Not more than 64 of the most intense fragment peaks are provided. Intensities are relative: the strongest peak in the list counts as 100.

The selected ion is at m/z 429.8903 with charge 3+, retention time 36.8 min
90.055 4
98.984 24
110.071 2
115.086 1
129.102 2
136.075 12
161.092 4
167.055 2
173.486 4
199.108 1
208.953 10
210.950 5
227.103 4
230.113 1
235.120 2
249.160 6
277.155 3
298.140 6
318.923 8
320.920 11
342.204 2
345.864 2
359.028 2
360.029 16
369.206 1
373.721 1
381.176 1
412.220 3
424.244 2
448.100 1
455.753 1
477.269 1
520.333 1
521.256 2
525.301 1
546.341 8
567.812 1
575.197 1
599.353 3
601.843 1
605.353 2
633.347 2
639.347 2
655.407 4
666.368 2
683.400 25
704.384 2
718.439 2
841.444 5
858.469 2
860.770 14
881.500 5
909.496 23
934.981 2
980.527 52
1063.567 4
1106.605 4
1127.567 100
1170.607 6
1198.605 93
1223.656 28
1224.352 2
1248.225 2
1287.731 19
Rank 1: YLLRHPEAM[Oxidation]AA (99%)
Monoisotopic mass: 1286.6441 Da
Precursor error: +3.8 ppm
Intensity explained: 65%
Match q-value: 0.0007
Marked peaks: y1 = 90.055 | immonium H = 110.071 | immonium Y = 136.075 | y2 = 161.092 | PE-CO internal = 199.108 | PE internal = 227.103 | HP internal = 235.120 | a2 = 249.160 | b2 = 277.155 | PEA internal = 298.140 | b5++ = 342.204 | LLRH internal = 520.333 | b4 = 546.341 | a5 = 655.407 | b5-NH3 = 666.368 | b5 = 683.400 | a7 = 881.500 | b7 = 909.496 | b8 = 980.527 | b9-CH4SO = 1063.567 | b9 = 1127.567 | a10 = 1170.607 | b10 = 1198.605

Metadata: The sample under study is from Homo sapiens. Experimental condition: run type: fraction series; strain: SK-N-MC expressing HLA-A*02:01; material: cells; health: Ewing sarcoma; treatment: untreated; extract: HLA class I peptides (bb7.2 immunoprecipitation); fraction: 8. The spectra come from peptides that were not subjected to protease digestion. The measurements were made on Orbitrap Fusion.